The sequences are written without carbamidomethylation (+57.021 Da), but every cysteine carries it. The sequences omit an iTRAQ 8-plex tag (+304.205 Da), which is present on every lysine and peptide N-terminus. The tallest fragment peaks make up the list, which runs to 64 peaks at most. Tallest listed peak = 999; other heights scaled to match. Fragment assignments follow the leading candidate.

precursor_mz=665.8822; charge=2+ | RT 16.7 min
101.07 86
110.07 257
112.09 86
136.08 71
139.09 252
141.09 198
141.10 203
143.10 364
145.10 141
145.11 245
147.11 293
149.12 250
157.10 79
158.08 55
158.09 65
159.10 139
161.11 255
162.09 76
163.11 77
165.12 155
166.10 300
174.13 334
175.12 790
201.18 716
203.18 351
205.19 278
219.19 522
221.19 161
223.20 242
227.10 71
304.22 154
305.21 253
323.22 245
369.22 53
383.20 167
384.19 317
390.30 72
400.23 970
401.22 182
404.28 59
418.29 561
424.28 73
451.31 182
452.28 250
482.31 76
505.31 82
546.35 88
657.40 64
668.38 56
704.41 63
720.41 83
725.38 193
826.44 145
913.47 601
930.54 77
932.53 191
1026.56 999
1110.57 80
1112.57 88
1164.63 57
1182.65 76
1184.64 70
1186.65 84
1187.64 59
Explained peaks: 112.09 (immonium R-NH3); 158.09 (y1-NH3); 175.12 (y1); 305.21 (cleaved tag); 383.20 (y3-H2O); 384.19 (y3-NH3); 390.30 (a1); 401.22 (y3); 418.29 (b1); 668.38 (y6); 720.41 (b5); 725.38 (y7); 826.44 (y8); 913.47 (y9); 930.54 (b7)
Best match: LSTGGPLPER
Posterior probability: 99%
Not ruled out: none close
Formula: C51[13C]7H99N16[15N]O18; Mass error: -4.6 ppm; Bond coverage: 7 of 9; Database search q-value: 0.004; Residues the ladder does not order: P6-L7, P8-E9

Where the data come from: The protease used was trypsin. Data acquired on Q Exactive.